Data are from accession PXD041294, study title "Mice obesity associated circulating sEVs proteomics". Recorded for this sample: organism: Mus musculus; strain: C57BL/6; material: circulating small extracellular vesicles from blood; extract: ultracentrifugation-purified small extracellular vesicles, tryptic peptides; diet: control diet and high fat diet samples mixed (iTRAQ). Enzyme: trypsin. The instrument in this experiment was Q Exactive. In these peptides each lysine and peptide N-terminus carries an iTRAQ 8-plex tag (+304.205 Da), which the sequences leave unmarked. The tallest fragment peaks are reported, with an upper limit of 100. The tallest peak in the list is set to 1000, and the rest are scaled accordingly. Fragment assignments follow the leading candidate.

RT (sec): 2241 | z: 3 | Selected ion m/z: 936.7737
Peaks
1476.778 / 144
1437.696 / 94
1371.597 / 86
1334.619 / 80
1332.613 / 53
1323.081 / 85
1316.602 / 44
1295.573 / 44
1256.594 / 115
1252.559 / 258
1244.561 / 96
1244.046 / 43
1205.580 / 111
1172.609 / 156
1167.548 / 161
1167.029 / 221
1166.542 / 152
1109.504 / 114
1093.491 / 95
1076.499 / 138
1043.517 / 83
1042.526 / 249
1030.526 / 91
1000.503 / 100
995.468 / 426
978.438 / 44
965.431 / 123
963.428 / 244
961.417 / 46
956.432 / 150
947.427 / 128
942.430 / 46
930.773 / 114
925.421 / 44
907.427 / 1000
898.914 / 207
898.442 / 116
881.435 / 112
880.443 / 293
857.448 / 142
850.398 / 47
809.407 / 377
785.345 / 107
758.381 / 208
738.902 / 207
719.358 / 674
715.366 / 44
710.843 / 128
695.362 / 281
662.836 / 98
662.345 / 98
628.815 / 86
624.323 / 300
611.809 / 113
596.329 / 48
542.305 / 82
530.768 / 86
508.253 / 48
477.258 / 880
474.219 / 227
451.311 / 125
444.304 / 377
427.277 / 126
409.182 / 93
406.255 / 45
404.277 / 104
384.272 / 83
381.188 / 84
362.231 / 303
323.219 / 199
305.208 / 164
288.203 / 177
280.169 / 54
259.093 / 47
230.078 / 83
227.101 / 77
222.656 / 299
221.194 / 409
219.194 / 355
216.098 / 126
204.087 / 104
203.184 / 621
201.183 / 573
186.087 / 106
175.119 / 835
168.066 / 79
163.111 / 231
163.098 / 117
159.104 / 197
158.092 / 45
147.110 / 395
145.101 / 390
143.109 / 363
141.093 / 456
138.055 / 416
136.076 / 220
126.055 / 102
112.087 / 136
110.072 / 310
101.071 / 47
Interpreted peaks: 175.119 (y1 +R); 444.304 (y3 +LR); 222.656 (y3²⁺); 280.169 (y4²⁺ +D); 611.809 (y10²⁺); 662.345 (y11²⁺ +T); 1437.696 (y12 +N); 719.358 (y12²⁺); 850.398 (y14²⁺ +FD); 907.427 (y15²⁺ +N); 1166.542 (y20²⁺); 362.231 (b1 +G); 477.258 (b2 +D); 624.323 (b3 +F); 695.362 (b4 +A); 809.407 (b5 +N); 880.443 (b6 +A); 995.468 (b7 +N[Deamidated]); 1109.504 (b8 +N); 1256.594 (b9 +F); 1371.597 (b10 +D); 158.092 (y1-NH3); 427.277 (y3-NH3); 542.305 (y4-NH3); 758.381 (y6-NH3); 857.448 (y7-NH3); 1042.526 (y9-NH3); 1205.580 (y10-NH3); 710.843 (y12-NH3²⁺); 898.914 (y15-NH3²⁺); 956.432 (y16-NH3²⁺); 978.438 (b7-NH3); 596.329 (a3); 930.773 (p-H2O³⁺); 186.087 (AN internal); 216.098 (NT internal); 230.078 (N[Deamidated]N internal); 101.071 (Imm-Q); 112.087 (Imm-R-NH3); 136.076 (Imm-Y)
Sequence: GDFANAN[Deamidated]NFDNTYGQVSEDLRR - secure, 99%
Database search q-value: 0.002